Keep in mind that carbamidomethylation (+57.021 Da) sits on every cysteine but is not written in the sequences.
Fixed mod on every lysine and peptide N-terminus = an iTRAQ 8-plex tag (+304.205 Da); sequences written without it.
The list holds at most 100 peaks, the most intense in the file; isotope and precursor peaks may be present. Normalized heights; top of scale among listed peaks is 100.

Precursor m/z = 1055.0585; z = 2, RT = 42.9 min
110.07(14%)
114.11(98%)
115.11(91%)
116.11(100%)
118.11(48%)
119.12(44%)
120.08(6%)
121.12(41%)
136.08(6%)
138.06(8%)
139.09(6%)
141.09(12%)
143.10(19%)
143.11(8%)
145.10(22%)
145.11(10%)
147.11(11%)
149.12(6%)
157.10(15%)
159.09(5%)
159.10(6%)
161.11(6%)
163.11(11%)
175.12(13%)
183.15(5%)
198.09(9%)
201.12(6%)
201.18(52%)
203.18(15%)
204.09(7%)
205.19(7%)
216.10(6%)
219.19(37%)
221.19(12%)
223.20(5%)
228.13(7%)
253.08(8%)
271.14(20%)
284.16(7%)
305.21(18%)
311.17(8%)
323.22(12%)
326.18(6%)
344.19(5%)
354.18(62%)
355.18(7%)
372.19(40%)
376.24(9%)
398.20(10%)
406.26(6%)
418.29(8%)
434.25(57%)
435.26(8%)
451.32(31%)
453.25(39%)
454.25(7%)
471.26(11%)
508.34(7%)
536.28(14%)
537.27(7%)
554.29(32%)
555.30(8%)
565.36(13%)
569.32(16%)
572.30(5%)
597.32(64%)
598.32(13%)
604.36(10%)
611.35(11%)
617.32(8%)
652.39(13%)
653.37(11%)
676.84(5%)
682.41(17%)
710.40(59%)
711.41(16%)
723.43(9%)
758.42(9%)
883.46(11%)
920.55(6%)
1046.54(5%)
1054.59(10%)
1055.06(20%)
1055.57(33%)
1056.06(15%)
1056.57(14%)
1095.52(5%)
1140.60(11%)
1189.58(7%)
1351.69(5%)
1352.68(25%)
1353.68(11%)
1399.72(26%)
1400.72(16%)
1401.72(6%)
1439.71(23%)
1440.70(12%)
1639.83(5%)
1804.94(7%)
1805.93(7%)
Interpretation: EYLPISGSAEFCK [99%]
PTMs: only the fixed ones; Elemental formula: C81[13C]14H149N21[15N]2O28S; Theoretical neutral mass: 2108.1074 Da; Error: -2.3 ppm; Backbone bonds with an ion: 7 of 12; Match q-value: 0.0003; From protein: Aspartate aminotransferase (C7M84_010897, A0A3R7MVJ7); Position in protein: 92-104
Peak identities: 451.32 y1, 611.35 y2, 758.42 y3, 1189.58 y8, 1399.72 y10, 434.25 b1, 597.32 b2, 710.40 b3, 920.55 b5, 1351.69 b10, 406.26 a1, 569.32 a2, 682.41 a3, 1055.06 p++, 198.09 int(GSA-H2O), 216.10 int(GSA), 136.08 imm(Y), 114.11 reporter ion, 115.11 reporter ion, 116.11 reporter ion, 118.11 reporter ion, 119.12 reporter ion, 121.12 reporter ion, 435.26 b1 M+1, 598.32 b2 M+1, 711.41 b3 M+1, 1055.57 p++ M+1, 1056.06 p++ M+2, 1056.57 p++ M+3, 1400.72 y10 M+1, 1401.72 y10 M+2

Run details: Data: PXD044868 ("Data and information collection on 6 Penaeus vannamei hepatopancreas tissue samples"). Sampled organism(s): Penaeus vannamei. Sample conditions: material: hepatopancreas; treatment: white spot syndrome virus infection; time: 12 h post infection. The sample was digested using trypsin. MS instrument: Q Exactive HF.